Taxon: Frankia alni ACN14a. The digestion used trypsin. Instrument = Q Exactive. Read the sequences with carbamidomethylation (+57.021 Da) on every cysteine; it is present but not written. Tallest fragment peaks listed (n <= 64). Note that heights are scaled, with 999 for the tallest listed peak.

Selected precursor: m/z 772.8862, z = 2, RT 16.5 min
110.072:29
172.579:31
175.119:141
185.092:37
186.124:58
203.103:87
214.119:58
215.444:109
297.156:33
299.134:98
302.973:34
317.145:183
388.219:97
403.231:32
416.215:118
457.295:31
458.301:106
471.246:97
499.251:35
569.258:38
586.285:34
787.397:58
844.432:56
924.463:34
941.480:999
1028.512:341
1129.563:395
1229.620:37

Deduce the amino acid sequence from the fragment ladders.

With m/z 772.8862 and charge 2+, the precursor has a neutral mass of 1543.758 Da.

The y series goes from the C-terminus, and its starting value is water plus a proton (19.018):
y1 175.119: +156.101 = R
y ion 787.397: +612.278 = an open gap
y ion 844.432: +57.035 = G
y ion 941.480: +97.048 = P
y ion 1028.512: +87.032 = S
y ion 1129.563: +101.051 = T
MH+ - last y ion: 415.20 = an open gap

The b ladder begins at 1.007 (a proton) and is read from the N-terminus:
b2 203.103: +202.096 = a mass that would fit A + M, or T + T
b3 317.145: +114.042 = N
b4 416.215: +99.070 = V

From these steps alone: [gap 202.096]NVTSPG[gap 612.278]R.

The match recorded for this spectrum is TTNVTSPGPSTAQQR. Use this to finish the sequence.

The gap of 202.096 is TT, calculated 202.095.
The gap of 612.278 is PSTAQQ, calculated 612.287.
Total: 1543.759 Da calculated, 1543.758 Da from the precursor.

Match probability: 99%
Marked peaks: 175.119 = y(1)+, 787.397 = y(7)+, 844.432 = y(8)+, 941.480 = y(9)+, 471.246 = y(9)++, 1028.512 = y(10)+, 1129.563 = y(11)+, 203.103 = b(2)+, 317.145 = b(3)+, 416.215 = b(4)+, 924.463 = y(9)-NH3+, 185.092 = b(2)-H2O+, 299.134 = b(3)-H2O+, 499.251 = b(5)-H2O+, 586.285 = b(6)-H2O+, 388.219 = a(4)+, 186.124 = int NV-CO, 214.119 = int NV